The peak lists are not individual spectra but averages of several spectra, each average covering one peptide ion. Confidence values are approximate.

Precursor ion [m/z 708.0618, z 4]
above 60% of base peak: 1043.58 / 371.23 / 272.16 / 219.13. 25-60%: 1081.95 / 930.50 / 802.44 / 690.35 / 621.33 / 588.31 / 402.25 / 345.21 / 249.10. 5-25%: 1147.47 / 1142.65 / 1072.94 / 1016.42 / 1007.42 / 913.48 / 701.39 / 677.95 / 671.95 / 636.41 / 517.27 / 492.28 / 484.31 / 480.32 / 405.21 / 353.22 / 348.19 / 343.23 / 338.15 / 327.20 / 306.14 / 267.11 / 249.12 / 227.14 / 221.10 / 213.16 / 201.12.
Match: EHAYMAHC[Carbamidomethyl]HLLEHEDTGMMLGFTV (90%)
Modified residues: carbamidomethylation on C8 | Formula: C122H181N33O37S4 | Calculated monoisotopic mass: 2828.2179 Da | Share of listed intensity explained: 27% | Backbone bonds with an ion: 6 of 23
Assignments: y2-H2O at 201.12 | y2 at 219.13 | b2-H2O at 249.10 | b2 at 267.11 | int GFT at 306.14 | b3 at 338.15 | y3-H2O at 348.19 | y4-H2O at 405.21 | b17^3+ at 677.95 | b17-H2O^2+ at 1007.42 | b17^2+ at 1016.42 | b18-H2O^2+ at 1072.94 | b18^2+ at 1081.95 | b19^2+ at 1147.47

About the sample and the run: organism=Escherichia coli. Fragmentation | HCD.